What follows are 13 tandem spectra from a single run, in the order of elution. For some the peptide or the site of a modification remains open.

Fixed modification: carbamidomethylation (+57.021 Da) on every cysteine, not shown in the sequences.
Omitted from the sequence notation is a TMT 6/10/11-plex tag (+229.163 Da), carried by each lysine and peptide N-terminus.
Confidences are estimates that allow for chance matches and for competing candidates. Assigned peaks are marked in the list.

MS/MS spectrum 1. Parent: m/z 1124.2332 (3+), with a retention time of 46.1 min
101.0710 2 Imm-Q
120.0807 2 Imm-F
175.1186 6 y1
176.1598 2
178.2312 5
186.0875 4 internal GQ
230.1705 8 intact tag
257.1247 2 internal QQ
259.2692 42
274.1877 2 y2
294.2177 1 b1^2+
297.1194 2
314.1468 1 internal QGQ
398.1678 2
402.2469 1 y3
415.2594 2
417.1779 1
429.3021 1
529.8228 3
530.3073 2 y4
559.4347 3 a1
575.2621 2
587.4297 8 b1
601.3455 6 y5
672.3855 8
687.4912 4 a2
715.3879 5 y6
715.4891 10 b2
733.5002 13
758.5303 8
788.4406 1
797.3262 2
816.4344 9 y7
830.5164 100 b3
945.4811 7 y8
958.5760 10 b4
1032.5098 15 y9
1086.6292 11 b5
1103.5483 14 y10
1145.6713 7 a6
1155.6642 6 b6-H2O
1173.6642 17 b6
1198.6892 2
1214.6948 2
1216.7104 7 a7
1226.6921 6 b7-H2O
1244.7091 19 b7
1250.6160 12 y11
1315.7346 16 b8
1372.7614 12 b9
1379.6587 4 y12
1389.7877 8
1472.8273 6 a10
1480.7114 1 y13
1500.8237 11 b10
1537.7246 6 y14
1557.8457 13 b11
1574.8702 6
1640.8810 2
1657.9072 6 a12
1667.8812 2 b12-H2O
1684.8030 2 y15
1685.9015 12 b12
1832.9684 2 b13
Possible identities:
1. KQN[+0.9840]QQSAAGQGQFGTEFASETNAQQVR via the M+1 peak	strong
Observed mass: 3369.678 Da (M+1 peak)

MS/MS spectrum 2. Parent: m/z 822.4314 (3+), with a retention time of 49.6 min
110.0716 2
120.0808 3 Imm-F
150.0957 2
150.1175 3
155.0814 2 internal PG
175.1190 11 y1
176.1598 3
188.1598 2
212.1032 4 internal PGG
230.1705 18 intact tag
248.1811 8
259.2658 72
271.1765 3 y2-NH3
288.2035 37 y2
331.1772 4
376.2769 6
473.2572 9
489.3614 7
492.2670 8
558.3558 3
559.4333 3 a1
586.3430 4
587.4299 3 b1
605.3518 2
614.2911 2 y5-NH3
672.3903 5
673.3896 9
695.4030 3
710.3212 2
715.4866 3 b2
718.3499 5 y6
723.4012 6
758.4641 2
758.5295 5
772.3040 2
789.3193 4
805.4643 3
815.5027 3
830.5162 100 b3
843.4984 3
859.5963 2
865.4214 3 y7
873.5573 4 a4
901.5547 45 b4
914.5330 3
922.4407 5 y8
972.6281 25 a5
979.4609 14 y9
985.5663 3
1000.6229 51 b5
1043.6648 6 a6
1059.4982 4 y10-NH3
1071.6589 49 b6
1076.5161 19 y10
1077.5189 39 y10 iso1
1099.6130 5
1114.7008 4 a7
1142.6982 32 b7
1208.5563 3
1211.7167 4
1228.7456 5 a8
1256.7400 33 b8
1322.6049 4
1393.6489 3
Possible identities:
1. KQDAVAANMPGGFSNNDIR via the M+2 peak	very strong
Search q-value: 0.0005
Observed mass: 2464.272 Da (M+2 peak)

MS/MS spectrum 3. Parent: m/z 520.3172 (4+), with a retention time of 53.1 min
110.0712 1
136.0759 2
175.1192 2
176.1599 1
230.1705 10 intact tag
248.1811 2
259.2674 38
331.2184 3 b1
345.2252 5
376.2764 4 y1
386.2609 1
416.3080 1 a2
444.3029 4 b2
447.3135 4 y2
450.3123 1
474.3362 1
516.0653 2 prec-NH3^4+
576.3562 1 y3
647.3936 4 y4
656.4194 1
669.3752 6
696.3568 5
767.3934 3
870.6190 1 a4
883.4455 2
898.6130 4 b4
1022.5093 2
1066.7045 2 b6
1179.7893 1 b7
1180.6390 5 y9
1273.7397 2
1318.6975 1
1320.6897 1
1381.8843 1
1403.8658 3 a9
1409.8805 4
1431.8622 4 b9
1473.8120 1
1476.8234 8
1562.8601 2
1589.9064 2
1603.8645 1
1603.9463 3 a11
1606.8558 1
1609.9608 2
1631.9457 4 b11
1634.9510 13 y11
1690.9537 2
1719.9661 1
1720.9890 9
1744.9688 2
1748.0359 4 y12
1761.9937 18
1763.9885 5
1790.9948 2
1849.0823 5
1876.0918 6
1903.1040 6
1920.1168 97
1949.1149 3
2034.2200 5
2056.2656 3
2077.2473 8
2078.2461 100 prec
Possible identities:
1. TIPKPAITEAEAK plus a sodium ion in place of a proton (+21.982 Da), site not determined	weak
Observed mass: 2077.240 Da

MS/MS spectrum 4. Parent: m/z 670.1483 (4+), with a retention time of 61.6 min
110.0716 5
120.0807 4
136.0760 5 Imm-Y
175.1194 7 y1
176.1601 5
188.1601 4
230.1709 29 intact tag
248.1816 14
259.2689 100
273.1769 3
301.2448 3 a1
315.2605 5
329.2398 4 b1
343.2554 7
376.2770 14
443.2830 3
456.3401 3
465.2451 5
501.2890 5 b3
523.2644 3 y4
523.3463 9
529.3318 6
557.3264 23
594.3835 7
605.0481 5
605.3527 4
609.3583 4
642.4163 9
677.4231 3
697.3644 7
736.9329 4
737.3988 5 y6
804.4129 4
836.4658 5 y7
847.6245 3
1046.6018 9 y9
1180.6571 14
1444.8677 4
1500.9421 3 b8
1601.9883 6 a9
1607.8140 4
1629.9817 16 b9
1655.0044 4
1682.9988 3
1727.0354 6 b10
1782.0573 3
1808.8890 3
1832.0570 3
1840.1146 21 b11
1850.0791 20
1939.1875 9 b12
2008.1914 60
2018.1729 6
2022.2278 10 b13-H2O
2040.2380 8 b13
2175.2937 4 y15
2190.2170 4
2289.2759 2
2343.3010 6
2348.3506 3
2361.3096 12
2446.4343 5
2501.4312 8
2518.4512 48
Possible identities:
1. VGDKVEKGEPLVTLYANR via the M+2 peak	very strong
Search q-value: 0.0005
Observed mass: 2676.564 Da (M+2 peak)

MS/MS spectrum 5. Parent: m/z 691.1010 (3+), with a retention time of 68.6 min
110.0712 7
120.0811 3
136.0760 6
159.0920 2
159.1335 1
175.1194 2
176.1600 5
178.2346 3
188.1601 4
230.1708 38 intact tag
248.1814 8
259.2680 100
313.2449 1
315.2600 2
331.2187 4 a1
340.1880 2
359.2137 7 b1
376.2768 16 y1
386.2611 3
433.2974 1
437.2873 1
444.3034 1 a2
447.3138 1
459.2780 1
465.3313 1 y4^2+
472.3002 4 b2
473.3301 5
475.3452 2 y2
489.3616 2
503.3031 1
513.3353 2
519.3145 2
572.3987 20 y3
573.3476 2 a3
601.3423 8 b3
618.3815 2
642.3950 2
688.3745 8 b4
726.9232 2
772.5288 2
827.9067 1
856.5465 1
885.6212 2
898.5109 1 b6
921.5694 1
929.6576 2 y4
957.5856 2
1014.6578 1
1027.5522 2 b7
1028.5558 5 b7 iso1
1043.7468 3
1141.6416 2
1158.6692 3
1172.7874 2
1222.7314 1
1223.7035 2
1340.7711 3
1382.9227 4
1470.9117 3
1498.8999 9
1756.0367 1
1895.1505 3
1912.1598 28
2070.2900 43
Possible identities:
1. ELESPIELKPVK via the M+2 peak	very strong
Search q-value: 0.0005
Observed mass: 2070.281 Da (M+2 peak)

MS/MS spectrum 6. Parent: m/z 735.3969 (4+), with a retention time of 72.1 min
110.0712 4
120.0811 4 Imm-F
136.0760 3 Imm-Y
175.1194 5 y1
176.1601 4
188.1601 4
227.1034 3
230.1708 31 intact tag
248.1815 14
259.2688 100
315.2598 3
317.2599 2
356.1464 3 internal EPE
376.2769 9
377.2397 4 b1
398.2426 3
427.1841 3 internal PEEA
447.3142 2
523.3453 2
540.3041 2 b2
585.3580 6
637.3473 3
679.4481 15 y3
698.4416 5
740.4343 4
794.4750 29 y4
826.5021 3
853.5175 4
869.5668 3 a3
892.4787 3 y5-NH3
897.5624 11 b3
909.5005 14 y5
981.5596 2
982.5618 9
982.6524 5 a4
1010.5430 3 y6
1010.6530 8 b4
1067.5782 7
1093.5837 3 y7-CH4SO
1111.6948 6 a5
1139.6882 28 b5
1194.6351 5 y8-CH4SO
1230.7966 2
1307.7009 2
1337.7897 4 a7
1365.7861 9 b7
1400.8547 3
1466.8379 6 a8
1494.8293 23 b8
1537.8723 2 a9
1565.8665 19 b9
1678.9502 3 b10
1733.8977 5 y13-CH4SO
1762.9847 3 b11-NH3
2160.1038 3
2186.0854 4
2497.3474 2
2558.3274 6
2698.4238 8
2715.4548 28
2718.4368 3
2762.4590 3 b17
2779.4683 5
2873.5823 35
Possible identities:
1. FYKIEPEEALTM[+15.9949]TN[+0.9840]DKFR via the M+2 peak	strong
Observed mass: 2937.558 Da (M+2 peak)

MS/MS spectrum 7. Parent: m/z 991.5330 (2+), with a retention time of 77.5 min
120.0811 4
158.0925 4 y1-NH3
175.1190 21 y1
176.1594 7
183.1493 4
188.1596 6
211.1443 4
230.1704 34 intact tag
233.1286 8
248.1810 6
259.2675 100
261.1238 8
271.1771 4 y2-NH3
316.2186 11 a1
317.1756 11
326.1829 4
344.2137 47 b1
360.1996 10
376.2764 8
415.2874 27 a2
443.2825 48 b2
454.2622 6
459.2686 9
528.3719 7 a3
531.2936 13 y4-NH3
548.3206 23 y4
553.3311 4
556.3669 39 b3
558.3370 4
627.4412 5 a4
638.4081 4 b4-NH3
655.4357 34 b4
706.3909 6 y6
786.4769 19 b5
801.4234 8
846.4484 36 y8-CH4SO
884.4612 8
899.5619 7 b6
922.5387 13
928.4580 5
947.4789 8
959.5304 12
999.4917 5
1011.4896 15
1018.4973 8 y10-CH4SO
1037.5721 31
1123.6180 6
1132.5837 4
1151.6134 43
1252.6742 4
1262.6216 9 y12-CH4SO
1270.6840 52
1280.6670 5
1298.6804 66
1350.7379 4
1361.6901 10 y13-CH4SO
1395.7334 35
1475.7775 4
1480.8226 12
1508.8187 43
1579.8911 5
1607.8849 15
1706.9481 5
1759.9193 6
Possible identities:
1. NVIVMIGDGM[+15.9949]GTPYIR via the M+1 peak	very strong
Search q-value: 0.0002
Observed mass: 1981.051 Da (M+1 peak)

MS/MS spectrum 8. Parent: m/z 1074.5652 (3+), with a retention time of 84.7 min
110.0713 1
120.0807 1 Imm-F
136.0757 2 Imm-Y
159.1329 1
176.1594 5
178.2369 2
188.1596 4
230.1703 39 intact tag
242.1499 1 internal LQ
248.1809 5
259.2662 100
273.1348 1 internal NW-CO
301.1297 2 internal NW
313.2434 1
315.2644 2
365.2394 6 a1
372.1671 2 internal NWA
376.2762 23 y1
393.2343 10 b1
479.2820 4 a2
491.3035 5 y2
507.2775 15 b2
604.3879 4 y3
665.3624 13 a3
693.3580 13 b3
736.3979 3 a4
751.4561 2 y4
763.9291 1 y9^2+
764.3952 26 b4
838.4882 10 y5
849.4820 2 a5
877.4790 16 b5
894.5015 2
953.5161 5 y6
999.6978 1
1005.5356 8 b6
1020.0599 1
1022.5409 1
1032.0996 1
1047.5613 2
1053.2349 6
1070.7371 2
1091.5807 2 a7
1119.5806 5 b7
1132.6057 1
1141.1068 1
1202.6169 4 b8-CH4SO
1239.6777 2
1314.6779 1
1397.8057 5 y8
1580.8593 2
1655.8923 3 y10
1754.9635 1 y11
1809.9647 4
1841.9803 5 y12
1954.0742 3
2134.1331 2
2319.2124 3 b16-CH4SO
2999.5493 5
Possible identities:
1. YNWALQNM[+15.9949]ISVEESKDSFLDK via the M+1 peak	very strong
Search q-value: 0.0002
Observed mass: 3220.674 Da (M+1 peak)

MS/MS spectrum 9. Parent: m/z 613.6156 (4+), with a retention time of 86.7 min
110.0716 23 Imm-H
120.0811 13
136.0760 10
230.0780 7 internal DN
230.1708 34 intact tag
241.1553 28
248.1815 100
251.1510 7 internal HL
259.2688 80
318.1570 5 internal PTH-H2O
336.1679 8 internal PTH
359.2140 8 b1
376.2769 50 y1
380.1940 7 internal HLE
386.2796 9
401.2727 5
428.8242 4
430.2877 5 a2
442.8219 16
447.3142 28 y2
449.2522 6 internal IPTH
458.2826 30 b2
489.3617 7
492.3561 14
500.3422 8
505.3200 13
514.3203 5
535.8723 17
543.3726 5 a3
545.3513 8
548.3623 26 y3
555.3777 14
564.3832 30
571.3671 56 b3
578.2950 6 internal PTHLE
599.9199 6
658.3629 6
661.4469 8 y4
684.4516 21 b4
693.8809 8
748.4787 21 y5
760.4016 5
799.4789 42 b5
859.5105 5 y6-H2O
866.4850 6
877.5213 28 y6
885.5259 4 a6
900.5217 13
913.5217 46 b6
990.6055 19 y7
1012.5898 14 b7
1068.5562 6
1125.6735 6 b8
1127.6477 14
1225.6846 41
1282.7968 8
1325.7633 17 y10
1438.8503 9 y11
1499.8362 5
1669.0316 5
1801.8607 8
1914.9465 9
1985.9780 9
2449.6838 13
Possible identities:
1. EVIIDNVIPTHLESLTAK via the M+1 peak	very strong
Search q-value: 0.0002
Observed mass: 2450.433 Da (M+1 peak)

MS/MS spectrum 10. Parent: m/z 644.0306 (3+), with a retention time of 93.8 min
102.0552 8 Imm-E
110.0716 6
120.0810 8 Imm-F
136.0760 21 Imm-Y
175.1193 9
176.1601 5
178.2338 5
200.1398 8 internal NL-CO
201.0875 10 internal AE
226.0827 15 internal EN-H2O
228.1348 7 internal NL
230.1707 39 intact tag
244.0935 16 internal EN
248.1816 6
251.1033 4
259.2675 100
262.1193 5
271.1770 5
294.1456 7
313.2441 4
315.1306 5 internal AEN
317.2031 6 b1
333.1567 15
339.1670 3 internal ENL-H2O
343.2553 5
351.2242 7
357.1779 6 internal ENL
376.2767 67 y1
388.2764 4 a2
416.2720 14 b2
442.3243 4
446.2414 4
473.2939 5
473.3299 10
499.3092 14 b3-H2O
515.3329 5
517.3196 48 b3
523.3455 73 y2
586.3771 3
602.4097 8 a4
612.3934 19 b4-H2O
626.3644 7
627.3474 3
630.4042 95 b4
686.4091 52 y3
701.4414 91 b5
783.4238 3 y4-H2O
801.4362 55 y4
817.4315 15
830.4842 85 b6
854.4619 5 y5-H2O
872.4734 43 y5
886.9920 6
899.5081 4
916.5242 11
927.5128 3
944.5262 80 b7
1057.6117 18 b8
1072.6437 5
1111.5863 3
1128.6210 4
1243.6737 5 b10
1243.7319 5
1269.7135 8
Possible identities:
1. SVTLAENLADYFK via the M+1 peak	very strong
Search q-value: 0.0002
Observed mass: 1929.070 Da (M+1 peak)

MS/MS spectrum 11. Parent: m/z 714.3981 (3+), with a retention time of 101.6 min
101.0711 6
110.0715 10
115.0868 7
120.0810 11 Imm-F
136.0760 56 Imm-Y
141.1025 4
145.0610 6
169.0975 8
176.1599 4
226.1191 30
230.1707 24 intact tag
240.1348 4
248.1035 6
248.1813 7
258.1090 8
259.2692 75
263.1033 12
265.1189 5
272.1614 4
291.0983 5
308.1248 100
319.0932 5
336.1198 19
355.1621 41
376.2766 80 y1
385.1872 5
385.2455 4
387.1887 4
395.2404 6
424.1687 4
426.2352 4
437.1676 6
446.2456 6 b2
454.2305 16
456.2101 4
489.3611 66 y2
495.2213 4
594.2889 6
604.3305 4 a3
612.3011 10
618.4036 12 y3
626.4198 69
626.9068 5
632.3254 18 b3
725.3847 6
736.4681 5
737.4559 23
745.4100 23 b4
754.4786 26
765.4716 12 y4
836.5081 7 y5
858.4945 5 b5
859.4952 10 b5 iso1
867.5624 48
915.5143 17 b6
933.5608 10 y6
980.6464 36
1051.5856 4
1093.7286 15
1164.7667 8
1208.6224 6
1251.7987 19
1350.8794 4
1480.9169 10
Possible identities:
1. DTWLLGYEPAFELK via the M+1 peak	very strong
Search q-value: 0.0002
Observed mass: 2140.172 Da (M+1 peak)

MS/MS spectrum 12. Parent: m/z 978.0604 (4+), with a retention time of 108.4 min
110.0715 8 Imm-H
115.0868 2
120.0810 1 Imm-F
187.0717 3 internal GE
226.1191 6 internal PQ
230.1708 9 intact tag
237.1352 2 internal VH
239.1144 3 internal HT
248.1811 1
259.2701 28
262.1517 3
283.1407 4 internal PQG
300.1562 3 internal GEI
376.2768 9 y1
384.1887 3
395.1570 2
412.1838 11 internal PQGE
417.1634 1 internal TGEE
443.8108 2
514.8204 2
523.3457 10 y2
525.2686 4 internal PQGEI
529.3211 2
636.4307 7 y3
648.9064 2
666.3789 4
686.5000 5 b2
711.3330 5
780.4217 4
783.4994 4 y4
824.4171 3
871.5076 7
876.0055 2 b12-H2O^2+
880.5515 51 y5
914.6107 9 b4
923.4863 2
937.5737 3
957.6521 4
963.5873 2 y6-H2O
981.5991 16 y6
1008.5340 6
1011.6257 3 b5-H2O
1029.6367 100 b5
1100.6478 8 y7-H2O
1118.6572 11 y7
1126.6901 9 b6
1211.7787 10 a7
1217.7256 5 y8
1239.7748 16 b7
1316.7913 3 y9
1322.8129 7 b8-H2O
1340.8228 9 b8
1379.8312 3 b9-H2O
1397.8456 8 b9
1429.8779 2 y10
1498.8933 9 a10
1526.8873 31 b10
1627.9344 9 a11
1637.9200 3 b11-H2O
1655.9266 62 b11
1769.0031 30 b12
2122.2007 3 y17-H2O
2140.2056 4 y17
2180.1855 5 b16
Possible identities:
1. VKVEDPLTGEELPQGEIGEIVVHTPFLFK via the M+1 peak	very strong
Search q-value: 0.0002
Observed mass: 3908.212 Da (M+1 peak)

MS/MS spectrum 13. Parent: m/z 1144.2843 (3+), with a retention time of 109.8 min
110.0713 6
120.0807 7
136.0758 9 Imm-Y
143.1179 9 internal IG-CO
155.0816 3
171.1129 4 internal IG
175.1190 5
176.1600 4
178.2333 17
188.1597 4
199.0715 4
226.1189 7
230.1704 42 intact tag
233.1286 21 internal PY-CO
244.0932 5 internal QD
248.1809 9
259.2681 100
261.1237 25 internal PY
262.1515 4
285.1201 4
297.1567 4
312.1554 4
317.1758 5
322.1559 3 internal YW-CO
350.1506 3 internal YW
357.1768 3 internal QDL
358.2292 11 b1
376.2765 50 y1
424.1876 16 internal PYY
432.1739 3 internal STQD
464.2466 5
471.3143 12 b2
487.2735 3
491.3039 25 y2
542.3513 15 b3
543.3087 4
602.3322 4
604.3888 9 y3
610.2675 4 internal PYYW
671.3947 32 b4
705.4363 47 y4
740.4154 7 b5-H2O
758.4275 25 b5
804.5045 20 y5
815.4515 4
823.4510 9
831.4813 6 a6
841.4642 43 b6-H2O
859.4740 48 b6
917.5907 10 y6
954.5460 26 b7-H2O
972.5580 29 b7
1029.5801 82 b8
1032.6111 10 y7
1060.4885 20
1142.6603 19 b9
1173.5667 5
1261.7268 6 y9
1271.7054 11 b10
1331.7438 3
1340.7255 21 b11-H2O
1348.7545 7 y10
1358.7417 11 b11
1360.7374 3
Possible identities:
1. QLAESTIGIESIPYYWSTQDLVTIDK via the M+2 peak	very strong
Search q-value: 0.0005
Observed mass: 3429.831 Da (M+2 peak)

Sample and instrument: The biological material was derived from Bacillus subtilis PY79. Conditions of this sample: strain: PY79; material: mature spores; extract: high pH reversed-phase peptide fraction; fraction: 5. Cleavage enzyme: trypsin. Note that the instrument was Orbitrap Fusion.